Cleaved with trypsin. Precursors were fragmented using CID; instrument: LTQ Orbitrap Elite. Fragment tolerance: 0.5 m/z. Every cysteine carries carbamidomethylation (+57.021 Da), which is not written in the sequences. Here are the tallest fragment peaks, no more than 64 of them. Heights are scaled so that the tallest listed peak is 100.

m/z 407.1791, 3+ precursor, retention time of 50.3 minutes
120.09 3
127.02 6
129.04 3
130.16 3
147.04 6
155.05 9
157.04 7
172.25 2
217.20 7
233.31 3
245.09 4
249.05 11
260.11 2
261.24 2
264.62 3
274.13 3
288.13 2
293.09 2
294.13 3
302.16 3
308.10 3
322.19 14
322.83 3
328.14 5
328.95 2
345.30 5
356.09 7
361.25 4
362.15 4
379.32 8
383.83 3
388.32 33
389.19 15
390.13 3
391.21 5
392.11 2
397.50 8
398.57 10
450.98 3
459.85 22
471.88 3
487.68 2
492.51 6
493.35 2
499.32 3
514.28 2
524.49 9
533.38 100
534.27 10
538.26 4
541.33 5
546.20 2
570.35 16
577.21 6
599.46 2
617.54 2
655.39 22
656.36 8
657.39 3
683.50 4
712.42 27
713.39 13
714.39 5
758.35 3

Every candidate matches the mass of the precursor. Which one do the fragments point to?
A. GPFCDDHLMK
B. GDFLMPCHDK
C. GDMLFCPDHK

A; GPFCDDHLMK. The matched b and y ions number 12 for A, 5 for B and 5 for C.

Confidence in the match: 99%
Fragment assignments: 533.38 (y8(2+)), 388.32 (y9(3+)), 459.85 (y7(2+)), 322.19 (y5(2+)), 524.49 (y8-H2O(2+)), 155.05 (b2), 127.02 (a2), 577.21 (b5), 147.04 (y1), 391.21 (y3), 120.09 (imm. F), 758.35 (y6), 302.16 (b3), 274.13 (a3)